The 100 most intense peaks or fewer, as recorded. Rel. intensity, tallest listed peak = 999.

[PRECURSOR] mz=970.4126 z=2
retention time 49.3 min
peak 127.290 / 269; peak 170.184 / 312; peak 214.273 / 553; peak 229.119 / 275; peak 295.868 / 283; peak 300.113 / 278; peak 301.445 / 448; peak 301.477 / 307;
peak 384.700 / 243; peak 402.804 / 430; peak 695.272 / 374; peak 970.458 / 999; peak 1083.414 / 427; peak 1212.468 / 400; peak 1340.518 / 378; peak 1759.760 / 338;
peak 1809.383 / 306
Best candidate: VENSGLQETSEASEDC[Carbamidomethyl]GK, probability 90%
PTMs: carbamidomethylation on C16; Formula: C75H122N22O36S; Calculated monoisotopic mass: 1938.8113 Da; Precursor mass error: -0.3 ppm; Bonds covered: 5 of 17; Observed mass: 1938.811 Da
Ions assigned: [(695.27, "y6"), (1083.41, "y10"), (1212.47, "y11"), (1340.52, "y12"), (229.12, "b2")]

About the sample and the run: Origin (species): Sus scrofa domesticus. Cleavage enzyme: trypsin. MS/MS on Q Exactive HF, fragmentation by HCD.